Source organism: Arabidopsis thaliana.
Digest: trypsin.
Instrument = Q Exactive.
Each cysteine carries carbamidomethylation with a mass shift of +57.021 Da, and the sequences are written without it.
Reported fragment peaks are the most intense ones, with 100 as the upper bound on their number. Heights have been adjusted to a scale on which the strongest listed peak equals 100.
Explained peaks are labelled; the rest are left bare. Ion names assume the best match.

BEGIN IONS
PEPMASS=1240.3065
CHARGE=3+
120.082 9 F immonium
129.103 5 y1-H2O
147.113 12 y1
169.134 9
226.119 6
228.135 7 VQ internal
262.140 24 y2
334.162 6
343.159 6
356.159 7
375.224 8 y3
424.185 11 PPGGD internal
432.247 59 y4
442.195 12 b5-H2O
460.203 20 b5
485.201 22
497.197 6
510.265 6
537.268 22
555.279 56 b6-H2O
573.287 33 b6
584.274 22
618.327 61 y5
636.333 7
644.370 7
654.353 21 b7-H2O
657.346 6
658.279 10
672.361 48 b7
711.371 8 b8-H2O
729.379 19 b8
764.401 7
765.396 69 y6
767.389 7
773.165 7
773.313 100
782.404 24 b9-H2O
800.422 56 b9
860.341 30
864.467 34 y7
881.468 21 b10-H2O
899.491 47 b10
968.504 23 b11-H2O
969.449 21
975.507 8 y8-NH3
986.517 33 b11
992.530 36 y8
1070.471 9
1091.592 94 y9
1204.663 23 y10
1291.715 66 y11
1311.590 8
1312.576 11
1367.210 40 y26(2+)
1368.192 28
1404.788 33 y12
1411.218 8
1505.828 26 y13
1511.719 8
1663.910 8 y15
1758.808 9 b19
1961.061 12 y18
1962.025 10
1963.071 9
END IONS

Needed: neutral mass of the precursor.
From (m/z − 1.00728) × 3 we get 3717.898 Da.

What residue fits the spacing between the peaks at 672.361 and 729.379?
The residue matching the gap of 57.018 is glycine (G), residue mass 57.021.

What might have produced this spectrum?
N(deam)GSVTIVGAVSPPGGDFSDPVTSATLSIVQVFWGLDK
Match probability: 0.98